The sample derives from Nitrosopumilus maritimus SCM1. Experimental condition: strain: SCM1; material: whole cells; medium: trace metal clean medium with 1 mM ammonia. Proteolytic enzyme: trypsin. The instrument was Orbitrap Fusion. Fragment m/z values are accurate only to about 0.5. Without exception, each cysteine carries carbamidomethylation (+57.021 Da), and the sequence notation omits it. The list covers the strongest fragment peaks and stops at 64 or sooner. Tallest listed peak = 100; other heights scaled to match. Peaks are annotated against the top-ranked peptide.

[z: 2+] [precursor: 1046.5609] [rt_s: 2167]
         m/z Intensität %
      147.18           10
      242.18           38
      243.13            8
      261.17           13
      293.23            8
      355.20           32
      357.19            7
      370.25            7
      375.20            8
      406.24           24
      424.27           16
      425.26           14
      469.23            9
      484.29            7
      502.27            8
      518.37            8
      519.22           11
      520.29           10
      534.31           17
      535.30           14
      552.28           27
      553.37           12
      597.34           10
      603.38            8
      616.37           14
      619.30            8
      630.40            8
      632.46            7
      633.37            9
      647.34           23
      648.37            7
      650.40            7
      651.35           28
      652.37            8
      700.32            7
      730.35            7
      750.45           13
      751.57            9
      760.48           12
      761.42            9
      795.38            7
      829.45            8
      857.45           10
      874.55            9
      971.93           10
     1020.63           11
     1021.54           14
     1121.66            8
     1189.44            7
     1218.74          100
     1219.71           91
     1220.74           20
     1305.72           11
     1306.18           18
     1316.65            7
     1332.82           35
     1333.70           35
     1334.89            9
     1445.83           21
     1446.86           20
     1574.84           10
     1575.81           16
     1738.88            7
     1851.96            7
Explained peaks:
147.18 → y1 +K
261.17 → y2 +N
424.27 → y3 +Y
552.28 → y4 +Q
651.35 → y5 +V
750.45 → y6 +V
1020.63 → y9 +GNV
1121.66 → y10 +T
1218.74 → y11 +P
1332.82 → y12 +N
1445.83 → y13 +L
1574.84 → y14 +E
242.18 → b2 +IQ
355.20 → b3 +L
518.37 → b4 +Y
647.34 → b5 +E
760.48 → b6 +L
874.55 → b7 +N
406.24 → y3-H2O
534.31 → y4-H2O
633.37 → y5-H2O
630.40 → b5-NH3
857.45 → b7-NH3
619.30 → a5
553.37 → y4 M+1
648.37 → b5 M+1
652.37 → y5 M+1
1219.71 → y11 M+1
1333.70 → y12 M+1
1446.86 → y13 M+1
Best candidate: IQLYELNPTGNVVVQYNK
Estimated probability: 0.99
Theoretical neutral mass: 2091.1001 Da
Mass error: +3.4 ppm
Backbone bonds with an ion: 14 of 17
Measured neutral mass: 2091.107 Da
Cleavage: one end was not made by the enzyme